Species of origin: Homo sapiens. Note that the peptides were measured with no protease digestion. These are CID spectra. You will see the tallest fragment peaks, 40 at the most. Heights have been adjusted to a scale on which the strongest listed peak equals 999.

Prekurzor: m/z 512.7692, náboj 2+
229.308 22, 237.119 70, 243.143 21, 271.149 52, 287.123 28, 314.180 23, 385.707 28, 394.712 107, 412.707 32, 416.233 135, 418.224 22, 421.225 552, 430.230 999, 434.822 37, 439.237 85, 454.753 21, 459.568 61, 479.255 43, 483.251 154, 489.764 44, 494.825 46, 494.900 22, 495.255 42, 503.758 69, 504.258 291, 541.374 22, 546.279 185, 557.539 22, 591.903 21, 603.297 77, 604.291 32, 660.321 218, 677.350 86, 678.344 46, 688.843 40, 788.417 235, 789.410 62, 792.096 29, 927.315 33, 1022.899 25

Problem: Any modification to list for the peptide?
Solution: Negative.

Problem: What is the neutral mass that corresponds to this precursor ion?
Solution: In daltons, 1023.524, from (m/z − 1.00728) × 2.

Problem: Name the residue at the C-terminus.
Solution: Phenylalanine, written F.

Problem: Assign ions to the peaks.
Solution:
m/z 237.119: y2 +AF
m/z 479.255: y5 +GGK
m/z 271.149: b2 +NR
m/z 418.224: b3 +F
m/z 546.279: b4 +Q
m/z 603.297: b5 +G
m/z 660.321: b6 +G
m/z 788.417: b7 +K
m/z 394.712: b7++
m/z 430.230: b8++ +A
m/z 385.707: b7-H2O++
m/z 421.225: b8-H2O++
m/z 503.758: precursor-H2O++
m/z 504.258: precursor-NH3++
m/z 243.143: internal GGK
m/z 314.180: internal GGKA

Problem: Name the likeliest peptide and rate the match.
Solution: NRFQGGKAF
ID confidence: 0.99